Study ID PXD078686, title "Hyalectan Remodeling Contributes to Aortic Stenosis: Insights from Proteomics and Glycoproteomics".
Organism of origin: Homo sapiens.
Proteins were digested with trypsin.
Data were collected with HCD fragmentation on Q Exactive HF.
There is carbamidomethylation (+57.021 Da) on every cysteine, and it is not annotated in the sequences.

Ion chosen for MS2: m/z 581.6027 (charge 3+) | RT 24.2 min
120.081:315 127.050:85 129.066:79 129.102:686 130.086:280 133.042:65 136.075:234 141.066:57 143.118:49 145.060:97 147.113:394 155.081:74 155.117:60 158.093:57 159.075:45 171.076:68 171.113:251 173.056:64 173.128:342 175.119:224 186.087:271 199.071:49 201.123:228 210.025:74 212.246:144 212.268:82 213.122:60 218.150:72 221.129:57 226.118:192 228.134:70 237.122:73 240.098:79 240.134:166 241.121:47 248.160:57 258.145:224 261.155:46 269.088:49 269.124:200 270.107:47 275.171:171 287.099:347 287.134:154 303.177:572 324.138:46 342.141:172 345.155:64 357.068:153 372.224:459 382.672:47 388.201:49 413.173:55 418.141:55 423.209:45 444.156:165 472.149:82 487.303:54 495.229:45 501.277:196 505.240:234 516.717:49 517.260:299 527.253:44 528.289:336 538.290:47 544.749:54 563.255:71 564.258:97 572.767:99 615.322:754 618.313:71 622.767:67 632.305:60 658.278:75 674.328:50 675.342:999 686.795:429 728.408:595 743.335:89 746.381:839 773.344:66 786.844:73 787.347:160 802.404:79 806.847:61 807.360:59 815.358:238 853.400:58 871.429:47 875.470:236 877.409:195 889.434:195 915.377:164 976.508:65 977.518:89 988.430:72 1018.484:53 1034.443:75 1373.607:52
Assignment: LGSLGAACEQTQTEGAK plus a sodium ion in place of a proton (+21.982 Da), site not determined
Conf.: high
Precursor neutral mass: 1741.786 Da
Peak annotations:
y1 +K: 147.113
y2 +A: 218.150
y3 +G: 275.171
y5 +TE[+21.9819]: 527.253
y11++: 622.767
y12++ +A: 658.278
y13++ +G: 686.795
y14++ +L: 743.335
y15++ +S: 786.844
y16++ +G: 815.358
b2 +LG: 171.113
b3 +S: 258.145
y1-H2O: 129.102
y1-NH3: 130.086
y2-NH3: 201.123
y16-NH3++: 806.847
b3-H2O: 240.134
a2: 143.118
C(cam) immonium: 133.042